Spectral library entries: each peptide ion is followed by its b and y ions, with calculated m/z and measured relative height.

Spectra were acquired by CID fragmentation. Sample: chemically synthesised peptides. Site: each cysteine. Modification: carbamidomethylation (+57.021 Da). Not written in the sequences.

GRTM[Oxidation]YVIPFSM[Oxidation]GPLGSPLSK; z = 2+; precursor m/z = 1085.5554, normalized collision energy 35
```
347.229;5 <y3>
444.282;181 <y4>
462.213;16 <b4>
501.768;8 <y10++>
531.314;60 <y5>
545.284;6 <y11++>
588.335;106 <y6>
618.818;10 <y12++>
625.276;29 <b5>
658.312;3 <b11++>
667.345;21 <y13++>
686.823;3 <b12++>
701.419;11 <y7>
724.345;135 <b6>
735.349;9 <b13++>
773.421;380 <y15++>
791.891;3 <b14++>
798.472;55 <y8>
820.402;38 <b15++>
837.429;1000 <b7>
855.493;153 <y9>
863.918;30 <b16++>
928.470;30 <y17++>
934.482;29 <b8>
968.987;62 <b18++>
1002.529;49 <y10>
1089.561;10 <y11>
1168.582;46 <b10>
1236.629;18 <y12>
1315.617;157 <b11>
1333.682;818 <y13>
1372.639;52 <b12>
1446.766;105 <y14>
1469.692;5 <b13>
1545.834;43 <y15>
1582.776;60 <b14>
1639.797;35 <b15>
1708.898;30 <y16>
1726.829;82 <b16>
1823.882;3 <b17>
1936.966;5 <b18>
1956.981;5 <y18>
```

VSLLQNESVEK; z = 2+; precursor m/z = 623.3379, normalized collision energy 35
```
187.108;19 <b2>
276.155;98 <y2>
296.153;5 <y5++>
300.192;144 <b3>
375.224;84 <y3>
413.276;208 <b4>
417.204;39 <y7++>
462.256;228 <y4>
473.746;80 <y8++>
530.288;715 <y9++>
541.334;140 <b5>
573.804;256 <y10++>
591.298;144 <y5>
655.377;51 <b6>
705.341;554 <y6>
784.420;75 <b7>
833.400;1000 <y7>
871.452;38 <b8>
946.484;606 <y8>
970.520;87 <b9>
1059.568;207 <y9>
1099.563;123 <b10>
1146.600;61 <y10>
```

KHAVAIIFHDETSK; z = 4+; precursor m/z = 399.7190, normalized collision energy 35
```
117.576;1 <y2++>
133.584;3 <b2++>
147.113;17 <y1>
168.100;3 <y3++>
169.103;25 <b3++>
207.467;2 <b6+++>
218.637;51 <b4++>
234.145;9 <y2>
254.156;58 <b5++>
266.161;18 <b2>
288.468;77 <y7+++>
290.135;7 <y5++>
294.185;15 <b8+++>
310.698;91 <b6++>
326.163;96 <y8+++>
335.193;22 <y3>
337.198;54 <b3>
339.871;47 <b9+++>
358.664;104 <y6++>
363.857;199 <y9+++>
367.240;37 <b7++>
387.536;84 <y10+++>
420.559;32 <y11+++>
421.228;16 <b11+++>
432.198;305 <y7++>
436.267;42 <b4>
440.774;7 <b8++>
444.238;11 <y12+++>
454.910;8 <b12+++>
464.235;21 <y4>
483.921;11 <b13+++>
488.740;1000 <y8++>
489.925;429 <y13+++>
507.304;71 <b5>
509.303;13 <b9++>
545.282;384 <y9++>
566.817;2 <b10++>
579.262;49 <y5>
580.801;496 <y10++>
620.388;25 <b6>
630.335;15 <y11++>
631.338;6 <b11++>
681.862;8 <b12++>
716.321;46 <y6>
725.378;1 <b13++>
733.472;1 <b7>
734.383;1 <y13++>
863.389;27 <y7>
880.540;1 <b8>
976.473;6 <y8>
```